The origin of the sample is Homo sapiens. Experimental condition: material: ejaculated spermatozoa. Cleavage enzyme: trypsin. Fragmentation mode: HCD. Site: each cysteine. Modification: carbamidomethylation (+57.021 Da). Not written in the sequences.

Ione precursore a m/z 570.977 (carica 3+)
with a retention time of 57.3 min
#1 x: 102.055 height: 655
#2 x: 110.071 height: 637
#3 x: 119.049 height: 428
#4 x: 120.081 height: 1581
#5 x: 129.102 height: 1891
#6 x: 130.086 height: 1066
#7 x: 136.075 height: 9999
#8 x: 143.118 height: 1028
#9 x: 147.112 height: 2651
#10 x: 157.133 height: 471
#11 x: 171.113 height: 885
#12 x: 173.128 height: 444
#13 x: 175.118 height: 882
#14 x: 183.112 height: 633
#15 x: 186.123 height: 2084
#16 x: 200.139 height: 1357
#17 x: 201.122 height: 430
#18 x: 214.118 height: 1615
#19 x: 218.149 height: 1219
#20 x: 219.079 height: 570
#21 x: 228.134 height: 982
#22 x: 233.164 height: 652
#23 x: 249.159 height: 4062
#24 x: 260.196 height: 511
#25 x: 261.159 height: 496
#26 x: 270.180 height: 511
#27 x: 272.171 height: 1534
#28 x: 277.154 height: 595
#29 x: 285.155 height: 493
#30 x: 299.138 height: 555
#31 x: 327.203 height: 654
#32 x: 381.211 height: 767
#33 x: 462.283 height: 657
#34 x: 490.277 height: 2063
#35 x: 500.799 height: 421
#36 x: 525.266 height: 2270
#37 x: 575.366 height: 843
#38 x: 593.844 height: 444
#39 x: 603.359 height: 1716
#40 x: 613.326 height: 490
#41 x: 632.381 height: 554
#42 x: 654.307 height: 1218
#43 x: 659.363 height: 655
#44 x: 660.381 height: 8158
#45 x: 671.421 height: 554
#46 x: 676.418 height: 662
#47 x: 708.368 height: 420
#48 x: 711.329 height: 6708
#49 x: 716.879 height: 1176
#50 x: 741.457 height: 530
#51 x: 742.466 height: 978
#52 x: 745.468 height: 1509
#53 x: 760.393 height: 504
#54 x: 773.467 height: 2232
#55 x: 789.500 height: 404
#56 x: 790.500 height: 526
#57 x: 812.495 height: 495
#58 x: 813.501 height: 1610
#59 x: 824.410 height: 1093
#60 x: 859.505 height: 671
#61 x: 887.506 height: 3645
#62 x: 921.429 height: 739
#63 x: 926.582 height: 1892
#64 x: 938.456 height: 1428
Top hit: RGYLLGINLGEGSYAK (0.99)
Modifications: none
Elemental formula: C77H123N21O23
Monoisotopic mass: 1709.9101 Da
Taxon: Homo sapiens
Order not shown by the fragments: R1-L4, G12-S13
Peak labels: E immonium = 102.06 | y1-H2O = 129.10 | y1-NH3 = 130.09 | Y immonium = 136.08 | int. LG-CO = 143.12 | y1 = 147.11 | int. LG = 171.11 | y2-H2O = 200.14 | y2-NH3 = 201.12 | y2 = 218.15 | int. IN = 228.13 | int. YL-CO = 249.16 | int. YL = 277.15 | int. GIN = 285.16 | y3 = 381.21 | a4 = 462.28 | b4 = 490.28 | b9²⁺ = 500.80 | y5 = 525.27 | a5 = 575.37 | b5 = 603.36 | y6 = 654.31 | b6 = 660.38 | y7 = 711.33 | a7 = 745.47 | b7 = 773.47 | y8 = 824.41 | b8 = 887.51 | y9-NH3 = 921.43 | y9 = 938.46